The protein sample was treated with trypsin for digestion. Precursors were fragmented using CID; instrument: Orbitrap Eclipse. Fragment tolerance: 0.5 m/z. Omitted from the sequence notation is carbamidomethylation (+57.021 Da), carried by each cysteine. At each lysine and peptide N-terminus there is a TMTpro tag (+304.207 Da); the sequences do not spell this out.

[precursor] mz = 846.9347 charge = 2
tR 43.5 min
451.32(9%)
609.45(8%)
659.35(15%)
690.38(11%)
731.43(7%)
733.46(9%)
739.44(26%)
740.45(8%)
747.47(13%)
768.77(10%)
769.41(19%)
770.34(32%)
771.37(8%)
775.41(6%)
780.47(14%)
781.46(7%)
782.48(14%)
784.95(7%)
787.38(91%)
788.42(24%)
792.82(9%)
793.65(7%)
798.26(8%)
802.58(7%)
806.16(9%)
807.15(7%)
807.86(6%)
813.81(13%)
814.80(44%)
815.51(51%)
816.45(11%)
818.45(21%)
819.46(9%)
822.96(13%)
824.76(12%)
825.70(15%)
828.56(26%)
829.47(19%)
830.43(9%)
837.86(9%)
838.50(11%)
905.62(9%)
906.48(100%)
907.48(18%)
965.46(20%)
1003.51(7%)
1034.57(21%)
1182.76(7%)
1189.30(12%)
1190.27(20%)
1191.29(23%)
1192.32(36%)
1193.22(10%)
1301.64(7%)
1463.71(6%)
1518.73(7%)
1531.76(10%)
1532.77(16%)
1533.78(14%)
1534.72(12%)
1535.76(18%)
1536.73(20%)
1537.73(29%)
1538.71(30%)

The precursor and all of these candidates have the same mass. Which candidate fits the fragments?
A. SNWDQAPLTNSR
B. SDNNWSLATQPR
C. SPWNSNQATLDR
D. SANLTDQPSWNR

D
Counting the matched b and y ions gives 3 for A, 3 for B, 3 for C and 9 for D.

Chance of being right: 0.99
What each peak is: b6 at 906.48; y6 at 787.38; y6-NH3 at 770.34; y6 13C at 788.42; b7 at 1034.57; y6-H2O at 769.41; b6 13C at 907.48; y5 at 659.35; b4 at 690.38; p-H2O²⁺ at 837.86; y6-NH3 13C at 771.37; y11 at 1301.64; b11 at 1518.73; y8 at 1003.51